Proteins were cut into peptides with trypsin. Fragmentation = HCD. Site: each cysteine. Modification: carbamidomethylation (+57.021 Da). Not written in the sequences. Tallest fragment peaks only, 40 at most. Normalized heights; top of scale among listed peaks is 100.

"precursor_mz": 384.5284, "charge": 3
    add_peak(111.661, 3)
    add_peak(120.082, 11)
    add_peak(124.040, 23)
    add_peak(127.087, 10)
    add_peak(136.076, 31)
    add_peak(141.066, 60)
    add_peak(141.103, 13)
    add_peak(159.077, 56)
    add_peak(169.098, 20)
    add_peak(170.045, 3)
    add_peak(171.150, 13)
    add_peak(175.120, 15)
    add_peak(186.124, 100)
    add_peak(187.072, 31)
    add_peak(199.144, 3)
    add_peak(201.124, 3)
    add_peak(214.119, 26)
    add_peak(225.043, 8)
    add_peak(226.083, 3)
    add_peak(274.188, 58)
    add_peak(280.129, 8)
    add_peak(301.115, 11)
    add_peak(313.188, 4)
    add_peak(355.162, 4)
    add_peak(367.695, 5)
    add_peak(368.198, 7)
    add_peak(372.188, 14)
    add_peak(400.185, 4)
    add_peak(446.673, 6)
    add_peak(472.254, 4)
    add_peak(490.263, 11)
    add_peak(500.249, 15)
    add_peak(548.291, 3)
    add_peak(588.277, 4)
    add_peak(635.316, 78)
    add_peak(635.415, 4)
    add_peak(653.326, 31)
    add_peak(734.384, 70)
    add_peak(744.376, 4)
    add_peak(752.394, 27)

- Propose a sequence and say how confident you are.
  GENVVYSEVR (99%)

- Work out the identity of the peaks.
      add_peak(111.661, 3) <?>
    add_peak(120.082, 11) <?>
    add_peak(124.040, 23) <?>
    add_peak(127.087, 10) <?>
    add_peak(136.076, 31) <imm(Y)>
    add_peak(141.066, 60) <?>
    add_peak(141.103, 13) <?>
    add_peak(159.077, 56) <a2>
    add_peak(169.098, 20) <?>
    add_peak(170.045, 3) <?>
    add_peak(171.150, 13) <int(VV-CO)>
    add_peak(175.120, 15) <y1>
    add_peak(186.124, 100) <int(NV-CO)>
    add_peak(187.072, 31) <b2>
    add_peak(199.144, 3) <int(VV)>
    add_peak(201.124, 3) <?>
    add_peak(214.119, 26) <int(NV)>
    add_peak(225.043, 8) <?>
    add_peak(226.083, 3) <?>
    add_peak(274.188, 58) <y2>
    add_peak(280.129, 8) <?>
    add_peak(301.115, 11) <b3>
    add_peak(313.188, 4) <int(NVV)>
    add_peak(355.162, 4) <?>
    add_peak(367.695, 5) <y6-H2O++>
    add_peak(368.198, 7) <?>
    add_peak(372.188, 14) <a4>
    add_peak(400.185, 4) <b4>
    add_peak(446.673, 6) <?>
    add_peak(472.254, 4) <y4-H2O>
    add_peak(490.263, 11) <y4>
    add_peak(500.249, 15) <?>
    add_peak(548.291, 3) <?>
    add_peak(588.277, 4) <?>
    add_peak(635.316, 78) <y5-H2O>
    add_peak(635.415, 4) <?>
    add_peak(653.326, 31) <y5>
    add_peak(734.384, 70) <y6-H2O>
    add_peak(744.376, 4) <?>
    add_peak(752.394, 27) <y6>

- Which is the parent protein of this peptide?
  Fc receptor-like protein 5 (FCRL5, Q96RD9), residues 919 to 928.